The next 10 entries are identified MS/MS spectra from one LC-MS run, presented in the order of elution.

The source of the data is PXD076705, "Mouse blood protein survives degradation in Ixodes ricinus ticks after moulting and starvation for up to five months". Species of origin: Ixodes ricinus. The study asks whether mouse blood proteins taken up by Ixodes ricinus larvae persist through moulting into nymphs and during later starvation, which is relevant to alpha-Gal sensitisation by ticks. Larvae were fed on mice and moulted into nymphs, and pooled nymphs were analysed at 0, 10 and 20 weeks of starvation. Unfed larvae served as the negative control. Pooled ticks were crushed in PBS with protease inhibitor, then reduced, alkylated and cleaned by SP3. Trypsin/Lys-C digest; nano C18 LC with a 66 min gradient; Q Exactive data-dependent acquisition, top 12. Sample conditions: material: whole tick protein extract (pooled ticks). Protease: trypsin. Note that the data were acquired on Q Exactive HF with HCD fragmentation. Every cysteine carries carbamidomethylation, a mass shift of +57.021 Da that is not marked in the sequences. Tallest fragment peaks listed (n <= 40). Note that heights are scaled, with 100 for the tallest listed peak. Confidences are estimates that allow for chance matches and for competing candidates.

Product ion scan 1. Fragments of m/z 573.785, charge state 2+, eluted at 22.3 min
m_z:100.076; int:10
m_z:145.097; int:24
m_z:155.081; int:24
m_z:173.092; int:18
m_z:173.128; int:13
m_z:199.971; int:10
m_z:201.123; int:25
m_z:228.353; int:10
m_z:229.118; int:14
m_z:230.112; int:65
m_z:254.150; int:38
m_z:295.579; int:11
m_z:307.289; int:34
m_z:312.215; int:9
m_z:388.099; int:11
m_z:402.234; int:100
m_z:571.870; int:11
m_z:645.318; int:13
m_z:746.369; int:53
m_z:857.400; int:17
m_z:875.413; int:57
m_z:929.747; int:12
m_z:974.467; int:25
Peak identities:
y4+	402.234
y6+ +NE	645.318
y7+ +T	746.369
y8+ +E	875.413
y9+ +V	974.467
b2+ +AT	173.092
y8-H2O+	857.400
b2-H2O+	155.081
b3-H2O+	254.150
a2+	145.097
int TV-CO	173.128
int TV	201.123
int VE	229.118
Putative IDs:
#1 ATVETNEPGTK, 99%
Mods: none; Monoisotopic mass: 1145.5564 Da; Share of listed intensity explained: 70%

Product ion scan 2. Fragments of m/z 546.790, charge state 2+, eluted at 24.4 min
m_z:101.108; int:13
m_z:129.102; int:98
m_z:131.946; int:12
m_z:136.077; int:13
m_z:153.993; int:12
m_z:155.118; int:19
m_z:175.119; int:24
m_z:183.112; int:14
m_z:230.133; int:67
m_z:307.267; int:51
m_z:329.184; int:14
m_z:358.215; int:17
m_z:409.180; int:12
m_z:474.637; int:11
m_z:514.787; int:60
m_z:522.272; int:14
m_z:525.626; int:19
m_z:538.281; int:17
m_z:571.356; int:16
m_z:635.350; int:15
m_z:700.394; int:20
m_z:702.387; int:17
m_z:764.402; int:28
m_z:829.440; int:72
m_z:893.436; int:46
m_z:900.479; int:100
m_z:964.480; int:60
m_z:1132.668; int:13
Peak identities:
y1+ +R	175.119
y3+ +M(+15.99)S	409.180
y4+ +L	522.272
y5+ +I	635.350
y6+ +E	764.402
y7+ +E	893.436
y8+ +A	964.480
b3+ +KAE	329.184
y5-CH4SO+	571.356
y7-CH4SO+	829.440
y8-CH4SO+	900.479
b2-NH3+	183.112
a1+	101.108
parent-CH4SO++	514.787
parent-NH3++	538.281
Putative IDs:
#1 KAEEILM(+15.99)SR, 99%
Mods: oxidation on M7; Monoisotopic mass: 1091.5645 Da; Share of listed intensity explained: 58%

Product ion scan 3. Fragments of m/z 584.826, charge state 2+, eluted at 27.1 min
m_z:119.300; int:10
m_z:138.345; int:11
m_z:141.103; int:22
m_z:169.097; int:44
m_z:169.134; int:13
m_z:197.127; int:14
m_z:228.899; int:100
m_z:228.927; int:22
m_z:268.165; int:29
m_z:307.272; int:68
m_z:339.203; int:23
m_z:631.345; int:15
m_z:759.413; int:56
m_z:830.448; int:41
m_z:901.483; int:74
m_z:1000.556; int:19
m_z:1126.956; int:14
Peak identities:
y6+	631.345
y8+ +GA	759.413
y9+ +A	830.448
y10+ +A	901.483
y11+ +V	1000.556
b2+ +AP	169.097
b3+ +V	268.165
b4+ +A	339.203
a2+	141.103
int PV-CO	169.134
int PV	197.127
Putative IDs:
#1 APVAAGATGVAQR, 90%
Mods: none; Monoisotopic mass: 1167.6360 Da; Share of listed intensity explained: 61%

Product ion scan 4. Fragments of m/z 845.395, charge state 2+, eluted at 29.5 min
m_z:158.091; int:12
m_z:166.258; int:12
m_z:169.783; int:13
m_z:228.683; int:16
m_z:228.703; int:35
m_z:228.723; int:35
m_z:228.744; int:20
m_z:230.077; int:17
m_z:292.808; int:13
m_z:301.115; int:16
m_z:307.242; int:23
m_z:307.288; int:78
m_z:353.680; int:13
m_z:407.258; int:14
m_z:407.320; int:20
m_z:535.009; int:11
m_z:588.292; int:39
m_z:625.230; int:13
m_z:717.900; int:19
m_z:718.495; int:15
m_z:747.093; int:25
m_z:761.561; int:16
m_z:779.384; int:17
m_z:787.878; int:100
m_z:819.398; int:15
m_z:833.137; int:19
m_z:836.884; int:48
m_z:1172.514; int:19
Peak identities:
y7+	819.398
y10++ +RAE	588.292
y14++	787.878
b2+ +DN	230.077
b3+ +A	301.115
b11+	1172.514
y1-NH3+	158.091
parent-NH3++	836.884
Putative IDs:
#1 DNAVDRAETAEQQSR, 90%
Mods: none; Monoisotopic mass: 1688.7714 Da; Share of listed intensity explained: 38%

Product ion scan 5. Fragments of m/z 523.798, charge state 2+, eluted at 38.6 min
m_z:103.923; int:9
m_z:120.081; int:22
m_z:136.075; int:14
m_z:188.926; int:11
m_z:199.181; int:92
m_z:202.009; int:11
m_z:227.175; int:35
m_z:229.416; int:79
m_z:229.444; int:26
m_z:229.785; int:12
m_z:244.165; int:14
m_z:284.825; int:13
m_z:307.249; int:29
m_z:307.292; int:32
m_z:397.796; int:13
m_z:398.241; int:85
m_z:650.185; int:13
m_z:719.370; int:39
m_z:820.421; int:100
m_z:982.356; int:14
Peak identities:
y2+ +PK	244.165
y4+ +PG	398.241
y7+ +SSF	719.370
y8+ +T	820.421
b2+ +LL	227.175
a2+	199.181
Imm-F	120.081
Putative IDs:
#1 LLTSSFPGPK, 90%
Mods: none; Monoisotopic mass: 1045.5808 Da; Share of listed intensity explained: 58%

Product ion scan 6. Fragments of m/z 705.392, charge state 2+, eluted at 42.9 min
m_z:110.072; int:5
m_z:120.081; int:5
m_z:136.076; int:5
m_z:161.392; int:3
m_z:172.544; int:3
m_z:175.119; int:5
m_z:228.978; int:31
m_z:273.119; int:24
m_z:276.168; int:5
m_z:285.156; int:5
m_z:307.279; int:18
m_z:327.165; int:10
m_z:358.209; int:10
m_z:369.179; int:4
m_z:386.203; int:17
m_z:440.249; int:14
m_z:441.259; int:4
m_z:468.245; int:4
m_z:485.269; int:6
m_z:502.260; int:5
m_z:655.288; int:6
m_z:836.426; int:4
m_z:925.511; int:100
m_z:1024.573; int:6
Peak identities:
y1+ +R	175.119
y2+ +T	276.168
y4+ +PE	502.260
y9+	925.511
y10+ +V	1024.573
b3+ +TGN	273.119
b4+ +L	386.203
b5+ +V	485.269
b4-NH3+	369.179
b5-NH3+	468.245
a4+	358.209
int GNL	285.156
Putative IDs:
#1 TGNLVPGGIVPETR, 90%
Mods: none; Monoisotopic mass: 1408.7674 Da; Share of listed intensity explained: 64%

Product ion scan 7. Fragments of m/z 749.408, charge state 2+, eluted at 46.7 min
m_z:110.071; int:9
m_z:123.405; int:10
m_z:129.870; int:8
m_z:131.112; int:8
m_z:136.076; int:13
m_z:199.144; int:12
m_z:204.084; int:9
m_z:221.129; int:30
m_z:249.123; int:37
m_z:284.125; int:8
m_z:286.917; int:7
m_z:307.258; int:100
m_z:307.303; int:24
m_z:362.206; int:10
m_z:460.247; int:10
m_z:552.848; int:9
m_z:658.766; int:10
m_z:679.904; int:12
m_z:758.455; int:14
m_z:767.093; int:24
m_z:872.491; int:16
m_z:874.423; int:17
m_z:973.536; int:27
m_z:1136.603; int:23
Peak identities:
y7+	758.455
y8+ +N	872.491
y9+ +T	973.536
y10+ +Y	1136.603
b2+ +TF	249.123
b3+ +L	362.206
a2+	221.129
Imm-Y	136.076
Putative IDs:
#1 TFLYTNGNSVIIR, 90%
Mods: none; Monoisotopic mass: 1496.7987 Da; Share of listed intensity explained: 38%

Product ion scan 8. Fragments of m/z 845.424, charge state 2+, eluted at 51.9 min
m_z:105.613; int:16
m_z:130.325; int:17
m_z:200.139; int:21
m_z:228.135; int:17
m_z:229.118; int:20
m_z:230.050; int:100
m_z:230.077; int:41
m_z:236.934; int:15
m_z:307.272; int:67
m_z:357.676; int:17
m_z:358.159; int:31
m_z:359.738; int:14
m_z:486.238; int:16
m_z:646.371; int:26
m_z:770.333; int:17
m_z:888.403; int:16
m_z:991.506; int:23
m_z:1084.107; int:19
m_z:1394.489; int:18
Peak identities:
y6+	646.371
y9+ +ETD	991.506
b2+ +ID	229.118
b3+ +E	358.159
Putative IDs:
#1 IDEIIDETDGIMVAR, 90%
Mods: none; Monoisotopic mass: 1688.8291 Da; Share of listed intensity explained: 20%

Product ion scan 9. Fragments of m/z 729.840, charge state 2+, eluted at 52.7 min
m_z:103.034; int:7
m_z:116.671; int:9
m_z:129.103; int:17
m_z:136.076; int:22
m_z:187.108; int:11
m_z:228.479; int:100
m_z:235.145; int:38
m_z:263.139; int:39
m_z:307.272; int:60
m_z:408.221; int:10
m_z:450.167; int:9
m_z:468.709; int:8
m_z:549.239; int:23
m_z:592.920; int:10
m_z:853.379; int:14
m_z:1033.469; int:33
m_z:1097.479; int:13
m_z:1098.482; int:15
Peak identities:
y6+	853.379
y8+ +PM(+15.99)	1097.479
y8++	549.239
b2+ +YV	263.139
y8-CH4SO+	1033.469
a2+	235.145
Imm-Y	136.076
y8+ M+1	1098.482
Putative IDs:
#1 YVVPM(+15.99)WDDVYR, 90%
Mods: oxidation on M5; Monoisotopic mass: 1457.6649 Da; Share of listed intensity explained: 45%; Organism: Ixodes ricinus

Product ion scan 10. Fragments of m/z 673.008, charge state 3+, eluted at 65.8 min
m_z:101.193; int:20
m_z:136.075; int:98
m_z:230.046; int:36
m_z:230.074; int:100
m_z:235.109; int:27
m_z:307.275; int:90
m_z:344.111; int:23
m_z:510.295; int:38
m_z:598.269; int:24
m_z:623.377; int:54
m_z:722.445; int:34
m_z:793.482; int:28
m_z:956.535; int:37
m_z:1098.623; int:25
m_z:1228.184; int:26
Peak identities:
y4+	510.295
y5+ +L	623.377
y6+ +V	722.445
y7+ +A	793.482
y8+ +Y	956.535
y10+ +AA	1098.623
int AY	235.109
Imm-Y	136.075
Putative IDs:
#1 GSSASADIETAAYAVLTYVK, 90%
Mods: none; Monoisotopic mass: 2016.0052 Da; Share of listed intensity explained: 52%